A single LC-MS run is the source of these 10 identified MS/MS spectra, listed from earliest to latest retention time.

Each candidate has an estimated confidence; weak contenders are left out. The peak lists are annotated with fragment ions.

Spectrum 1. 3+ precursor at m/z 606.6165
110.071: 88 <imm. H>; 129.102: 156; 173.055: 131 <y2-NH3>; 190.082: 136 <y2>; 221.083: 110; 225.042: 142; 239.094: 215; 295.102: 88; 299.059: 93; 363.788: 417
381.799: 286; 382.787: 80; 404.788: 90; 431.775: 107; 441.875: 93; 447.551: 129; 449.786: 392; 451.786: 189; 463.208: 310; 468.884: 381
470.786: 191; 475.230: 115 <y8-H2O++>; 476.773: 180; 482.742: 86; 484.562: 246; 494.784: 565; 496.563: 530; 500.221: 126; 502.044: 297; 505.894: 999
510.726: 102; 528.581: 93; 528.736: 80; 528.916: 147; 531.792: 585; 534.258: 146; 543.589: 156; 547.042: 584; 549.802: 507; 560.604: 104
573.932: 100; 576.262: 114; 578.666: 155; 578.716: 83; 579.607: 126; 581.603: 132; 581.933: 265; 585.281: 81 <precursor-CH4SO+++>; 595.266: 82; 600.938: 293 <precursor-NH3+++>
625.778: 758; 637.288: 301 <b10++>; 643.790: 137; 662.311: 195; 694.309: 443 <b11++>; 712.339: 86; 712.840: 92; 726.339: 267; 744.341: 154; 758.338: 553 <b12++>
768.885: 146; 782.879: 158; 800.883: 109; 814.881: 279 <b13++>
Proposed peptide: ERPSAYM[Oxidation]REHNQLNG (0.90)
Calculated mass: 1816.8275 Da
Order taken from the database: E1-H10, N14-G15

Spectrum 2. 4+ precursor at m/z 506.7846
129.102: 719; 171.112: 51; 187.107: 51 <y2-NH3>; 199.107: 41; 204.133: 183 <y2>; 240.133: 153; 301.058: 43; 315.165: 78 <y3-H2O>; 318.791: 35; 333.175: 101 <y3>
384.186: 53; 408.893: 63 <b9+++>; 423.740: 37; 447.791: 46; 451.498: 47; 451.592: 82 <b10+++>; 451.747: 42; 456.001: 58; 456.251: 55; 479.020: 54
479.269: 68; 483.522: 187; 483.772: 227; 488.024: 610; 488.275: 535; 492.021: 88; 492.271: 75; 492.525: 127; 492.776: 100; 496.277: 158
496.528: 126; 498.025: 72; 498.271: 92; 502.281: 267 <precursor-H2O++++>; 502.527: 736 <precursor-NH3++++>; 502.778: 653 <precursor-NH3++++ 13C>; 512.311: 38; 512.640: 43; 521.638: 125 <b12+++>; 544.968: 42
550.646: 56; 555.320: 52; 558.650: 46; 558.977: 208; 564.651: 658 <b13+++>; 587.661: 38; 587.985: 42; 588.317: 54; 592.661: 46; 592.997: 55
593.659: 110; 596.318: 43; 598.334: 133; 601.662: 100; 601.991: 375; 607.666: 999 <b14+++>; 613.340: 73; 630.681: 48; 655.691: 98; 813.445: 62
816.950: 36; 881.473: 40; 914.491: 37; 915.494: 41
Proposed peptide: RPPRERRFEKPLEEKG (0.90)
Calculated mass: 2023.1075 Da
Order taken from the database: R1-E9, P11-L12, K15-G16

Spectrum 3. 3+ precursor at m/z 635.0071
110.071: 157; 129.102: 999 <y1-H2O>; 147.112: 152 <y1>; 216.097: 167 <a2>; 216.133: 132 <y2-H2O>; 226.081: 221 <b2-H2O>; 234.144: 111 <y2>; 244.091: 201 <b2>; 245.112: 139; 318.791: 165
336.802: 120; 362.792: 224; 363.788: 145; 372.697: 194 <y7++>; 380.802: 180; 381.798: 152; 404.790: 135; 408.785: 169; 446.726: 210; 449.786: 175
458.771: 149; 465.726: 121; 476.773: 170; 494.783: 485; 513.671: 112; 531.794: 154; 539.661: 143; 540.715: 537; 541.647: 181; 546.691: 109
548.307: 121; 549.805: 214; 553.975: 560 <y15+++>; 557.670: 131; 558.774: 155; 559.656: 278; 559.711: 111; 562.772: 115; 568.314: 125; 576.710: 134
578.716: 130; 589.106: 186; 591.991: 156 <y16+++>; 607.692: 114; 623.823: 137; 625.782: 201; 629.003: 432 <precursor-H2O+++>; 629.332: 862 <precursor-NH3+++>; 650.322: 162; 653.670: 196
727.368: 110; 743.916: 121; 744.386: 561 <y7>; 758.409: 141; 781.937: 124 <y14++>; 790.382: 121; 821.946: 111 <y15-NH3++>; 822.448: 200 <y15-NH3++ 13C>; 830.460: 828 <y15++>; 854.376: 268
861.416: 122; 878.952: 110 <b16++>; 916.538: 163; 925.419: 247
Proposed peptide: ENPGVRYKSKPLDNASK (0.90)
Calculated mass: 1901.9959 Da
Order taken from the database: G4-K10, P11-A15

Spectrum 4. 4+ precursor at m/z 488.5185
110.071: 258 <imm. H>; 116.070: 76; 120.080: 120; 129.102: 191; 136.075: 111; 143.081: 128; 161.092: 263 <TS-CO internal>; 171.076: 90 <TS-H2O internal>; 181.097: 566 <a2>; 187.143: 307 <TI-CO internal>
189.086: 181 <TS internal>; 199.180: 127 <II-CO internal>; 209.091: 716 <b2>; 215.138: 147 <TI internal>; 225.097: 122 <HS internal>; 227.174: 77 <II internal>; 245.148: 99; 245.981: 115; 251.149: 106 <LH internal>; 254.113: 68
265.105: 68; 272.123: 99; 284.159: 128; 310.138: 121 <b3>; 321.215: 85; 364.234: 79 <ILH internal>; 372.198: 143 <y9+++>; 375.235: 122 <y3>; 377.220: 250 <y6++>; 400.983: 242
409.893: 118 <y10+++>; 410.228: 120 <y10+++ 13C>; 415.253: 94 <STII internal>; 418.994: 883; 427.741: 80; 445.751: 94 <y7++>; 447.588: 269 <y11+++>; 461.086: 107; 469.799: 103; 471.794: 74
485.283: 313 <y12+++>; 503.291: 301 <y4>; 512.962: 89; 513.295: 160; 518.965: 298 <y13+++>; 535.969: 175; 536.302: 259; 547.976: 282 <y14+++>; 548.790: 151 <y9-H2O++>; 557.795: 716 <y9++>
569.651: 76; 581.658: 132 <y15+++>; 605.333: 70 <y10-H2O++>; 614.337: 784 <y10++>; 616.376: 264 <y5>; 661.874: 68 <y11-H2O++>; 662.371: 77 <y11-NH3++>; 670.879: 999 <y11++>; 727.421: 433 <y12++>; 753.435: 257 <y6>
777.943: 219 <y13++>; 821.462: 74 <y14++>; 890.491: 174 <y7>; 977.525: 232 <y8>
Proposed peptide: [Gln->pyro-Glu]-QPTSTIILHSHHLQISR (0.99)
Calculated mass: 1950.0435 Da
Order taken from the database: Q1-P2, I15-R17

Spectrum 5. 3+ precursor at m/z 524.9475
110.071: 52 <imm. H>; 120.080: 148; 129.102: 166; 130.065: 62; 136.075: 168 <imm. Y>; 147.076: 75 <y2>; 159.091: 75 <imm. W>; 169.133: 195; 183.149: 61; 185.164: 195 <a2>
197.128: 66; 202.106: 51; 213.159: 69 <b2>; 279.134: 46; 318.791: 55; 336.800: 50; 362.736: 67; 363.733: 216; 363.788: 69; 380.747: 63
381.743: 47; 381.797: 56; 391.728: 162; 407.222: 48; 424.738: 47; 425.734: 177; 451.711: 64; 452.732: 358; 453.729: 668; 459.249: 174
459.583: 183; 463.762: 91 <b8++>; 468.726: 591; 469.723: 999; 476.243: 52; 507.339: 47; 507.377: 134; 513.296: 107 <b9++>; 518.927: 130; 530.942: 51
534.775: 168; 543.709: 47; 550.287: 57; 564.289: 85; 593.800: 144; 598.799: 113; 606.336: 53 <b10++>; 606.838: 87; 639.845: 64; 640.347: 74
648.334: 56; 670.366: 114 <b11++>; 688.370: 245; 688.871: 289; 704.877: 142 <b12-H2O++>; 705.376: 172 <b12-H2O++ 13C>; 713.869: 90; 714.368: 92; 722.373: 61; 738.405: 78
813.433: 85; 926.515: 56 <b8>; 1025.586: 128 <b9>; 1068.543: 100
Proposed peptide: LVGYRISHVWQSAG (0.90)
Calculated mass: 1571.8209 Da
Order taken from the database: L1-V2, G3-H8, A13-G14

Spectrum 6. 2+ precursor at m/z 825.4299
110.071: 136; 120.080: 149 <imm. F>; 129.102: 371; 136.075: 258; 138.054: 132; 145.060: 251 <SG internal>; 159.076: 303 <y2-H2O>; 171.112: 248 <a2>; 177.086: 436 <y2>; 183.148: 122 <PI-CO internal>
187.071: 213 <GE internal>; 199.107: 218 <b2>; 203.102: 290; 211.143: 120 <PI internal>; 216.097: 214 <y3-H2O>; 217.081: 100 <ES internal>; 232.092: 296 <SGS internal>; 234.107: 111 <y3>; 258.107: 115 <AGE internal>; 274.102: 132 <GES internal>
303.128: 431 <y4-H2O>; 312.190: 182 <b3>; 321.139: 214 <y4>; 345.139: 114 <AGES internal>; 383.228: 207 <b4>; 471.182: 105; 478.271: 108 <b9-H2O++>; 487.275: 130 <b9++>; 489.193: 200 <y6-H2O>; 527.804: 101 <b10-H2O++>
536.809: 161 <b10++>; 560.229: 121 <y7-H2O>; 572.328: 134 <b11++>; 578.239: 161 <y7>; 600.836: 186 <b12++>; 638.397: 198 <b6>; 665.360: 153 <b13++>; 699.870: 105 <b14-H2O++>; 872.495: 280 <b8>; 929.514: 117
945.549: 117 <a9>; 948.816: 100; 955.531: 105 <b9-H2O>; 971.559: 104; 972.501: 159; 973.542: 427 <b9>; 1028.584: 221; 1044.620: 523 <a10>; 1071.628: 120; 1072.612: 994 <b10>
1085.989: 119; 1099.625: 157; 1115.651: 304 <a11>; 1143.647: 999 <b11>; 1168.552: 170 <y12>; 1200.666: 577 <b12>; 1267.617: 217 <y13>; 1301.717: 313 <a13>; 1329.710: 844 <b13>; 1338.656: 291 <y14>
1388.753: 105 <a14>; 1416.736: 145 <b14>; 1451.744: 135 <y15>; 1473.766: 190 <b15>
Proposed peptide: TPIAVRFSTVAGESGSA (0.99)
Calculated mass: 1648.8420 Da
Order taken from the database: T1-P2, F7-S8, S16-A17

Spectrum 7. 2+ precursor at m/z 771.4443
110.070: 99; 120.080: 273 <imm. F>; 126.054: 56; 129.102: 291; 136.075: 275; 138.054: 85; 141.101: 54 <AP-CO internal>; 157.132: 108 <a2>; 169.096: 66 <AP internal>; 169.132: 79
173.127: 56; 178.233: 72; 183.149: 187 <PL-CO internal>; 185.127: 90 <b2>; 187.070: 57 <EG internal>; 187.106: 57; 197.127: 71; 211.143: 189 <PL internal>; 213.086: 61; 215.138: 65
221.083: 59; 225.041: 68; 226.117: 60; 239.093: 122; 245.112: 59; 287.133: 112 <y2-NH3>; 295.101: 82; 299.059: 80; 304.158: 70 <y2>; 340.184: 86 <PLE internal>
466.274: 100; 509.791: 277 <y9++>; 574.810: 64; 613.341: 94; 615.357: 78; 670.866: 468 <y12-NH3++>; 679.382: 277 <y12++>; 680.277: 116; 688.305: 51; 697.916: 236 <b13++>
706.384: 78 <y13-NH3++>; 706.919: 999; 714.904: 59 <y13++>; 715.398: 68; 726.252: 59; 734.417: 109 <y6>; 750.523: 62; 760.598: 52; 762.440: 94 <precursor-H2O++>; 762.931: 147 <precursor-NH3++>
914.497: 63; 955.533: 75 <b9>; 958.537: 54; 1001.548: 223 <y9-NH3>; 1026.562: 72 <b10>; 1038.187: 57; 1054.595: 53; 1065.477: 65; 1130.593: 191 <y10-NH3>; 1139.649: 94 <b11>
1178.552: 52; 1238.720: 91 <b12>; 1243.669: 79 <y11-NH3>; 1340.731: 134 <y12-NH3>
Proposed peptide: LAPLEGARFALVRE (0.99)
Calculated mass: 1540.8726 Da
Order taken from the database: P3-E5, G6-R8

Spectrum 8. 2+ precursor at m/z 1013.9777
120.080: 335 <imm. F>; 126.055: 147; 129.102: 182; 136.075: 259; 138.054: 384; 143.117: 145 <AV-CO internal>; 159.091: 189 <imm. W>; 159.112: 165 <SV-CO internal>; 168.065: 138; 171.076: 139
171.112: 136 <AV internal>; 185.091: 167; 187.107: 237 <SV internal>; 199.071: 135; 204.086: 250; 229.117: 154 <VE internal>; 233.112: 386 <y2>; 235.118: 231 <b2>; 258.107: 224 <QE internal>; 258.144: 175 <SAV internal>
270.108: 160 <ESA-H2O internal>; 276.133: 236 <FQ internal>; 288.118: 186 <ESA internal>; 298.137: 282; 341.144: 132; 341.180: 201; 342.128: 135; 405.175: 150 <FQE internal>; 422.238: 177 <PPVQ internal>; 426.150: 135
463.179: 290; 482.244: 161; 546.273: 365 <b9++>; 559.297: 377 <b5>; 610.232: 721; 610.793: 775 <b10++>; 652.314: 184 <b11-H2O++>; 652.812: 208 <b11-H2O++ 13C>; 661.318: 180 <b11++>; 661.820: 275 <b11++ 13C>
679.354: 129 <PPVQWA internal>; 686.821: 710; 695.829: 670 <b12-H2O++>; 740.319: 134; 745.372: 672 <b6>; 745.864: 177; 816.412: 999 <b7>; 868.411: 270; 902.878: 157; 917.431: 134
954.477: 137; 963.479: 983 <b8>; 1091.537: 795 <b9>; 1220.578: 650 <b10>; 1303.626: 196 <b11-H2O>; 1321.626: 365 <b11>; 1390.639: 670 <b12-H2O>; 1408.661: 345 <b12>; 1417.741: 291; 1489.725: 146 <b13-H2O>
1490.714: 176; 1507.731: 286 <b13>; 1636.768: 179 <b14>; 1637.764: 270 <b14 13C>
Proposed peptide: HPPVQWAFQETSVESAVD (0.99)
Calculated mass: 2025.9432 Da
Order taken from the database: H1-P2, P3-Q5, S15-A16, V17-D18

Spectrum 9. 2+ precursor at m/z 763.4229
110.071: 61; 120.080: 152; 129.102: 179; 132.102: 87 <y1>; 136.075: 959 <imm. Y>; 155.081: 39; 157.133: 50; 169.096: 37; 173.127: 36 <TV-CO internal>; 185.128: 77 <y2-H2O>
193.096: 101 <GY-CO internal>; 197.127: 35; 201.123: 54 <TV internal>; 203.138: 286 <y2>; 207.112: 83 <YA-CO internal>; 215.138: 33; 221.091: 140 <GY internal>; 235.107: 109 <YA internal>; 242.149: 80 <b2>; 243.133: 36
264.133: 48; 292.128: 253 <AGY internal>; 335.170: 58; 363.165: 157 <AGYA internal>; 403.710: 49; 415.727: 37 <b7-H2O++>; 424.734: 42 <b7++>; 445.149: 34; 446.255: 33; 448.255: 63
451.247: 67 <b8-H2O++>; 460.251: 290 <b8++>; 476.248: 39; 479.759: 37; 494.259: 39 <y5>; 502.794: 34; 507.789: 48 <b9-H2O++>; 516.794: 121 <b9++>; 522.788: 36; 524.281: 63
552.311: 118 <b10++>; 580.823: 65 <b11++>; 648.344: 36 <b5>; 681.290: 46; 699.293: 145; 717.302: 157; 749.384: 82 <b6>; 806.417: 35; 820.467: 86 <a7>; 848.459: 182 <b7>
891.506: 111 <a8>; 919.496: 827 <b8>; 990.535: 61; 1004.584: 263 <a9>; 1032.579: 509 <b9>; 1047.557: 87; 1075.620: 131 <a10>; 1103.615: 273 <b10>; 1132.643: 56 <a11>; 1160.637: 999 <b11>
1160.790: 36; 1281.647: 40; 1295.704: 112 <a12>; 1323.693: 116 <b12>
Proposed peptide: LQRSYTVAIAGYAL (0.99)
Calculated mass: 1524.8300 Da
Order taken from the database: L1-Q2, R3-Y5

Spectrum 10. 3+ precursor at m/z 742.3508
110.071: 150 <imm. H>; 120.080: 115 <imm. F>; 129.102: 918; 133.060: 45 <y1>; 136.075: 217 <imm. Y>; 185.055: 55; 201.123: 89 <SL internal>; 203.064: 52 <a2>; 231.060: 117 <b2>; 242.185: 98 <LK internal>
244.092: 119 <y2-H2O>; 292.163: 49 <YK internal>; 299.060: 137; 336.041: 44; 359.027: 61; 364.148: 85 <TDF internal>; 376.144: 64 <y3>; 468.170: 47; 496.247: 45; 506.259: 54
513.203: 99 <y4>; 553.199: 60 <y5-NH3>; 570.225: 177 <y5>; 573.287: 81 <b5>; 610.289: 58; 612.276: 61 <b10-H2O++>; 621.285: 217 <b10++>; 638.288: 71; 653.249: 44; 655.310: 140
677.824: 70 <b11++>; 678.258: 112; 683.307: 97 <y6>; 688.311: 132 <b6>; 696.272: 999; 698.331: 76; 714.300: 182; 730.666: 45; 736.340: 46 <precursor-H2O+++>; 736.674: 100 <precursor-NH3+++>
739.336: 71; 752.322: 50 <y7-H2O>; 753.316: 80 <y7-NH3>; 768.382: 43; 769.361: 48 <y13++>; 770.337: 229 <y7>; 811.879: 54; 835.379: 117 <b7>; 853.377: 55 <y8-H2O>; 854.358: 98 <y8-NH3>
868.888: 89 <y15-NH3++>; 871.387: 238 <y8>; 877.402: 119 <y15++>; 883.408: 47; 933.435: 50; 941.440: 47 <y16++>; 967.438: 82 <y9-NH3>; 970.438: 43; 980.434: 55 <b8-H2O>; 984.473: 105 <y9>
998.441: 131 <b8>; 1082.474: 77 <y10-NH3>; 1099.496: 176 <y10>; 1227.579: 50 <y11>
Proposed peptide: DDLKTDFYKDLTSLGHNEN (0.99)
Calculated mass: 2224.0284 Da
Order taken from the database: N17-E18

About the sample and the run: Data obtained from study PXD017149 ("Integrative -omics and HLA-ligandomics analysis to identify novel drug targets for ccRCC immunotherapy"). Sampled organism(s): Homo sapiens. The sample: material: tumor tissue; clinical group: clear cell renal cell carcinoma; extract: HLA class II peptides (Tü39 and L243 immunoprecipitation). Data were acquired on peptides that had not been treated with a protease. Acquisition details: instrument LTQ Orbitrap, fragmentation HCD.